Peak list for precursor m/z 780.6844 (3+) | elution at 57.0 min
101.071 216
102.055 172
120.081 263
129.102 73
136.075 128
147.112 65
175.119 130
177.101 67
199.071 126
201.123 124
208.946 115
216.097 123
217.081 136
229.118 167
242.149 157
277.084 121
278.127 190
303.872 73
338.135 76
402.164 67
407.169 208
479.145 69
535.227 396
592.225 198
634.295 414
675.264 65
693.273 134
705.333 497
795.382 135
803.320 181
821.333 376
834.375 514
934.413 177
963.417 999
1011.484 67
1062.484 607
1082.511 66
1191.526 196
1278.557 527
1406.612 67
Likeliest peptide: M(ox)ESDLTQLQSEVEEAVQECR
Match probability: 99%
Mods: oxidation on M1; Monoisotopic mass: 2339.0257 Da; Explained intensity: 79%; Bonds covered: 16 of 19; Measured neutral mass: 2339.031 Da
Labelled peaks:
101.071  imm. Q
102.055  imm. E
175.119  y1
199.071  internal ES-H2O
201.123  internal DL-CO
216.097  internal QS
217.081  internal ES
229.118  internal DL
242.149  internal QL
277.084  b2
278.127  y2
407.169  y3
479.145  b4
535.227  y4
592.225  b5
634.295  y5
675.264  b6-H2O
693.273  b6
705.333  y6
803.320  b7-H2O
821.333  b7
834.375  y7
934.413  b8
963.417  y8
1191.526  y10
1278.557  b11
1406.612  y12

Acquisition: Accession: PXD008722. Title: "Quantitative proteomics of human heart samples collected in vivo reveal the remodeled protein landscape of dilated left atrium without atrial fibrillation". The biological material was derived from Homo sapiens. Sample details: material: right atrium biopsy; clinical group: mitral valve regurgitation; fraction: 1. Digestion of the proteins employed trypsin. Measured on Q Exactive (HCD).